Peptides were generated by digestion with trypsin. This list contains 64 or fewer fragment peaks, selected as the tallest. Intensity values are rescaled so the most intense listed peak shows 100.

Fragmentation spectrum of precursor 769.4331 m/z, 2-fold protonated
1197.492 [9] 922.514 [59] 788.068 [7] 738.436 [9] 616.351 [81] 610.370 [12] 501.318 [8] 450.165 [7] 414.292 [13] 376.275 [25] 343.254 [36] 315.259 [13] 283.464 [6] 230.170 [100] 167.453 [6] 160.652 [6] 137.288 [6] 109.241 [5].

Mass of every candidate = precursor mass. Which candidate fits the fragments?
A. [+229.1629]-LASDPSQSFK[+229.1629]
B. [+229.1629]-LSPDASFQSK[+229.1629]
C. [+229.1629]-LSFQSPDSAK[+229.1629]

It is A, [+229.1629]-LASDPSQSFK[+229.1629].

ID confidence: 0.99
Fragment assignments:
* 230.170 = tag ion
* 616.351 = b4
* 922.514 = y6
* 343.254 = b1
* 376.275 = y1
* 315.259 = a1
* 414.292 = b2
* 610.370 = y3
* 738.436 = y4
* 501.318 = b3